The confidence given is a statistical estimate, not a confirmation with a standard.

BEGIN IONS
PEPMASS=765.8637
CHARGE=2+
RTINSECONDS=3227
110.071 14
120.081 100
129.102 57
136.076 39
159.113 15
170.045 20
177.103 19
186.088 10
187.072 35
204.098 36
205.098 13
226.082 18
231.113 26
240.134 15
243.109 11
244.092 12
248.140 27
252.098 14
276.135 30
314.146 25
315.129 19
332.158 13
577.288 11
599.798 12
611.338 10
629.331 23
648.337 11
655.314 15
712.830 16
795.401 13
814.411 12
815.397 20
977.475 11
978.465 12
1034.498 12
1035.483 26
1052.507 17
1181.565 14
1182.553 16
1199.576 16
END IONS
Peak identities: 120.081 = imm(F); 136.076 = imm(Y); 177.103 = internal-GF-CO; 186.088 = y2-H2O; 187.072 = y2-NH3; 204.098 = y2; 205.098 = internal-GF; 243.109 = internal-QN; 248.140 = a2; 276.135 = b2; 314.146 = y3-H2O; 315.129 = y3-NH3; 332.158 = y3; 629.331 = b5-NH3; 655.314 = b11-H2O 2+; 712.830 = b12-NH3 2+; 814.411 = b7-H2O; 815.397 = b7-NH3; 977.475 = b8-H2O; 978.465 = b8-NH3; 1034.498 = b9-H2O; 1035.483 = b9-NH3; 1052.507 = b9; 1181.565 = b10-H2O; 1182.553 = b10-NH3; 1199.576 = b10
Likeliest peptide: QFEKLGEYGFQNA
Reliability: probable
Modified residues: none
Precursor mass error: -1.4 ppm
Protein: Albumin (ALB, P02769)
Position in protein: 417-429
Organism: Bos taurus
Measured neutral mass: 1529.713 Da

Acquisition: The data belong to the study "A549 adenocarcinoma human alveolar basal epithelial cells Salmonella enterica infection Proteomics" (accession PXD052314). Species listed for the study: Escherichia coli and Homo sapiens. A protease was not used on the sample before the peptides were measured. Fragmentation by HCD; spectra measured on Orbitrap Exploris 480.